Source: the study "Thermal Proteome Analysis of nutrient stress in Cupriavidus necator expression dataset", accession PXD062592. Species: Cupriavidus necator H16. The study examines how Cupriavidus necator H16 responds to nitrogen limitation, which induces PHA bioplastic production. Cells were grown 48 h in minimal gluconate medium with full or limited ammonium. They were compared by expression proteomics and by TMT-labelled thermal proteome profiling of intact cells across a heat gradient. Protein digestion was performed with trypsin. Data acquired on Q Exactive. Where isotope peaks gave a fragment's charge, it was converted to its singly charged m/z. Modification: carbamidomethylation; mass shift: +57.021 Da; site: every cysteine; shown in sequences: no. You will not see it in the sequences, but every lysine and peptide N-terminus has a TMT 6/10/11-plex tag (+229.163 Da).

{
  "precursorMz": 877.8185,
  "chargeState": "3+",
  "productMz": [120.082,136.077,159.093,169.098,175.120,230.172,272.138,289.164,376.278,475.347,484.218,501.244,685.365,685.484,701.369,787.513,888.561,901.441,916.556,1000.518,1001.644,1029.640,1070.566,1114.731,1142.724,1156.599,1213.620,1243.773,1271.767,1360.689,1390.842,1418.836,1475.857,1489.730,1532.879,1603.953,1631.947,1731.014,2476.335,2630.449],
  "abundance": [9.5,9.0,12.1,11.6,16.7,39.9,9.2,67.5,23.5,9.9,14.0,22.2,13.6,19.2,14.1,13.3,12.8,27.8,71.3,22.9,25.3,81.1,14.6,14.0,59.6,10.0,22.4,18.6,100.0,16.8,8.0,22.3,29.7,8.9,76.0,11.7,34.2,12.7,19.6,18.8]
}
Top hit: AKEELIEFGGVVSEALPDNR
Posterior probability: 0.99
Modifications: only the fixed ones
Precursor mass error: +0.6 ppm
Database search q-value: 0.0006
Species: Cupriavidus necator
Interpreted peaks:
120.082 Imm-F
175.120 y1
230.172 intact tag
272.138 y2-NH3
289.164 y2
484.218 y4-NH3
501.244 y4
685.365 y6
787.513 b3
888.561 a4
901.441 y8
916.556 b4
1000.518 y9
1001.644 a5
1029.640 b5
1114.731 a6
1142.724 b6
1156.599 y11
1213.620 y12
1243.773 a7
1271.767 b7
1360.689 y13
1390.842 a8
1418.836 b8
1475.857 b9
1489.730 y14
1532.879 b10
1603.953 a11
1631.947 b11
1731.014 b12